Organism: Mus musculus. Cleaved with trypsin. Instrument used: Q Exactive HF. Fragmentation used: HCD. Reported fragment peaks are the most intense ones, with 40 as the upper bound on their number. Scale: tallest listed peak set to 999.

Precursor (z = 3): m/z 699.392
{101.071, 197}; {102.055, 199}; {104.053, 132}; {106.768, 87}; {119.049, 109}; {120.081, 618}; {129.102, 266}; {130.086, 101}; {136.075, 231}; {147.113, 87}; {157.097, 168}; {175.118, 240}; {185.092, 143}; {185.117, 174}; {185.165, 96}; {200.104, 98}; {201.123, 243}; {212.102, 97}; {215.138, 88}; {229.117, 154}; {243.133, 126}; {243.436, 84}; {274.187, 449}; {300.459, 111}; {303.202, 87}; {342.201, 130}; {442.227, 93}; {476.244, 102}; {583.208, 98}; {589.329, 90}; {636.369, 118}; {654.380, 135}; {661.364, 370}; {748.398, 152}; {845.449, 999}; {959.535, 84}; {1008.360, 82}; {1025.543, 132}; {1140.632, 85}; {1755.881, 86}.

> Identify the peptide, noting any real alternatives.
EVLIQALEELLPSPNFGVK
ID confidence: very strong
Not ruled out: none in contention

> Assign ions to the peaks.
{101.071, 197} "Imm-Q"; {102.055, 199} "a1+"; {104.053, 132} "?"; {106.768, 87} "?"; {119.049, 109} "?"; {120.081, 618} "Imm-F"; {129.102, 266} "y1-H2O+"; {130.086, 101} "y1-NH3+"; {136.075, 231} "?"; {147.113, 87} "y1+"; {157.097, 168} "int(GV)"; {175.118, 240} "?"; {185.092, 143} "int(PS)"; {185.117, 174} "?"; {185.165, 96} "?"; {200.104, 98} "int(QA)"; {201.123, 243} "a2+"; {212.102, 97} "int(PN)"; {215.138, 88} "int(LE-CO)"; {229.117, 154} "b2+"; {243.133, 126} "int(LE)"; {243.436, 84} "?"; {274.187, 449} "?"; {300.459, 111} "?"; {303.202, 87} "y3+"; {342.201, 130} "b3+"; {442.227, 93} "int(QALE)"; {476.244, 102} "?"; {583.208, 98} "?"; {589.329, 90} "?"; {636.369, 118} "b6-H2O+"; {654.380, 135} "b6+"; {661.364, 370} "y6+"; {748.398, 152} "y7+"; {845.449, 999} "y8+"; {959.535, 84} "?"; {1008.360, 82} "?"; {1025.543, 132} "b9+"; {1140.632, 85} "?"; {1755.881, 86} "?".

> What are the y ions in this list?
y1, y3, y6, y7 and y8.

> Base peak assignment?
m/z 845.449 is identified as y8+, representing the last 8 residues (PSPNFGVK), charge 1+.

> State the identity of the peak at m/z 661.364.
m/z 661.364 represents y6+, namely the last 6 residues (PNFGVK), charge 1+.

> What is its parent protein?
Hepatocyte nuclear factor 1-beta (Hnf1b, P27889), residues 24 to 42 (other genes whose proteins hold it: 1).